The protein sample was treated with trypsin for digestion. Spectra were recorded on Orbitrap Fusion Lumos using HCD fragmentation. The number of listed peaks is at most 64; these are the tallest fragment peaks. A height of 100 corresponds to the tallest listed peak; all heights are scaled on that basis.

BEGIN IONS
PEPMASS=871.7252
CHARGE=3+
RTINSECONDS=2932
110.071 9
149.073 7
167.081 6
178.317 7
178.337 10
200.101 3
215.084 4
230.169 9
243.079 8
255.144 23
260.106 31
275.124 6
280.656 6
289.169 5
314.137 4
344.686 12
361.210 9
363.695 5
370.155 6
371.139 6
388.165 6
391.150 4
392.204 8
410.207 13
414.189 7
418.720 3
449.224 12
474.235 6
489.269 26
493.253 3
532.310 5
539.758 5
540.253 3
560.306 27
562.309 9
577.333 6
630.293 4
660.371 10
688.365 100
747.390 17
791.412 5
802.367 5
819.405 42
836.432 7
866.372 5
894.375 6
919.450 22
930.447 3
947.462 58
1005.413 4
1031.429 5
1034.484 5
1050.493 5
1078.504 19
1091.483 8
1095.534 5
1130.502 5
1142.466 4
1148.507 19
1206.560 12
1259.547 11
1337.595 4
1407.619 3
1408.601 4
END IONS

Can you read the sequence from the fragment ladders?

Precursor m/z 871.7252, charge 3+, neutral mass 2612.154 Da.

With water plus a proton (19.018) as the starting point, the y ladder from the C-terminus reads:
y2 255.144: +236.126 = a gap that fits H + V (order open)
y3 392.204: +137.060 = H
y4 449.224: +57.020 = G
y5 562.309: +113.085 = L/I
y 747.390: +185.081 = a gap that fits A + N, or G + Q (order open)
y 1091.483: +344.093 = a gap, left open
y 1148.507: +57.024 = G
y 1407.619: +259.112 = a gap that fits C(+57.02) + V, or M + Q (order open)
From: last y ion; to: whole peptide (MH+); difference: 1205.54 = a gap, left open

b series, read from the N-terminus, beginning at a proton (1.007):
b1 361.210: +360.203 = M with the terminal +229.16
b2 489.269: +128.059 = Q
b3 560.306: +71.037 = A
b4 688.365: +128.059 = Q
b5 819.405: +131.040 = M
b6 947.462: +128.057 = Q
b7 1078.504: +131.042 = M
b8 1206.560: +128.056 = Q
b9 1337.595: +131.035 = M

Joining the ladders at b 1337.595 and y 1148.507: 128.07 = Q

Partial sequence: [TMT6plex]-MQAQMQMQMQG[344.093 Da][185.081 Da]LGH[236.126 Da]. Read L as L or I.

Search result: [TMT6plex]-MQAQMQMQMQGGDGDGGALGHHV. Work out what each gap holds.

GDGD weighs 344.097, for the gap of 344.093.
GGA weighs 185.080, for the gap of 185.081.
HV weighs 236.127, for the gap of 236.126.
Total: 2612.156 Da calculated, 2612.154 Da from the precursor.

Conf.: almost certain
What each peak is:
mz,ion
110.07,Imm-H
200.10,int. QA
230.17,whole tag
255.14,y2+
260.11,int. QM
275.12,int. HH
361.21,b1+
388.17,int. QMQ
392.20,y3+
449.22,y4+
489.27,b2+
532.31,a3+
560.31,b3+
562.31,y5+
660.37,a4+
688.37,b4+
747.39,y8+
791.41,a5+
819.41,b5+
947.46,b6+
1078.50,b7+
1091.48,y12+
1130.50,y13-H2O+
1148.51,y13+
1206.56,b8+
1259.55,y14-NH3+
1337.60,b9+
1407.62,y15+